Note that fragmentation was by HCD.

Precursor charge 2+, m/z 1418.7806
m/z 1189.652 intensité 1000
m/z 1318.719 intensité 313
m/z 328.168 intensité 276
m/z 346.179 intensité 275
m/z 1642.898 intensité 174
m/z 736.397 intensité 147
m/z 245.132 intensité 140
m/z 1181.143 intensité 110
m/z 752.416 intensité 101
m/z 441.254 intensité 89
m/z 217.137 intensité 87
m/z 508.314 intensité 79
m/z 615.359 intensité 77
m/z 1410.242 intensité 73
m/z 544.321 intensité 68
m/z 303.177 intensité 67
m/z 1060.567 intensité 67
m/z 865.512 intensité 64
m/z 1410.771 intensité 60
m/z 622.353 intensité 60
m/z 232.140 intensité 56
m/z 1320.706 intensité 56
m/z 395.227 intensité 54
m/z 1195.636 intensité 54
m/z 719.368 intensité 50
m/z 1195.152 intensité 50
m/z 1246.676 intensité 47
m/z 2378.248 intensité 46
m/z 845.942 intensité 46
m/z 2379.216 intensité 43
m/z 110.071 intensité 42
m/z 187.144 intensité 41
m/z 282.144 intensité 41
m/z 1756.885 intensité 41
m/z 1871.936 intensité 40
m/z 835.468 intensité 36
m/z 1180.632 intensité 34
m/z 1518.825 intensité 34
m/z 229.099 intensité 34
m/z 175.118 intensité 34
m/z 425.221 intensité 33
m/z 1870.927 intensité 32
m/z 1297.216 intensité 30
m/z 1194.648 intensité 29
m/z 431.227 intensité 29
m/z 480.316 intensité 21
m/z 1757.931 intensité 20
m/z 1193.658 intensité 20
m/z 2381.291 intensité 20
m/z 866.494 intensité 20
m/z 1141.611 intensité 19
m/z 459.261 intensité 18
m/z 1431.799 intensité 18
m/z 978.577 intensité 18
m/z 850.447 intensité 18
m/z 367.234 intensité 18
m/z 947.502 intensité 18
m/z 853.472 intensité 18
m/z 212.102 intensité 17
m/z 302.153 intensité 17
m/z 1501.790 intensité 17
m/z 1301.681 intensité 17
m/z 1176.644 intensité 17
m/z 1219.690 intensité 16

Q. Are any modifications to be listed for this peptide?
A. None to report.

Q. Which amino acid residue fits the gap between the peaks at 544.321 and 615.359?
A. A residue mass of 71.037, that of alanine (A), matches the observed gap of 71.038.

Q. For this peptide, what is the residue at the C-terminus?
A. R (arginine).

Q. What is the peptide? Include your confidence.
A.
1. MITIPPSILNNPNIPNEIIHALQAGR	99%

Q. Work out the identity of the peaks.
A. 175.118 (y1), 232.140 (y2), 303.177 (y3), 544.321 (y5), 615.359 (y6), 752.416 (y7), 865.512 (y8), 978.577 (y9), 1318.719 (y12), 1431.799 (y13), 1642.898 (y15), 2378.248 (y22), 1189.652 (y22^2+), 245.132 (b2), 346.179 (b3), 459.261 (b4), 853.472 (b8), 1194.648 (b11), 1518.825 (b14), 1301.681 (y12-17), 1180.632 (y22-18^2+), 1181.143 (y22-17^2+), 328.168 (b3-18), 441.254 (b4-18), 835.468 (b8-18), 1176.644 (b11-18), 1501.790 (b14-17), 1195.152 (b22-17^2+), 217.137 (a2), 1410.242 (precursor-17^2+), 212.102 (internal NP), 282.144 (internal PPS), 395.227 (internal IPPS), 508.314 (internal PPSIL), 622.353 (internal PPSILN), 110.071 (H immonium)

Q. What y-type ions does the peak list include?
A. y1, y2, y3, y5, y6, y7, y8, y9, y12, y13, y15 and y22.

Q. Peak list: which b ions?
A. b2, b3, b4, b8, b11 and b14.

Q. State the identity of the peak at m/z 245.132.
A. m/z 245.132 is labelled b2, which refers to the first 2 residues (MI), charge 1+.

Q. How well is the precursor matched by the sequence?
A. Calculated m/z: 1418.7787; error: +1.3 ppm.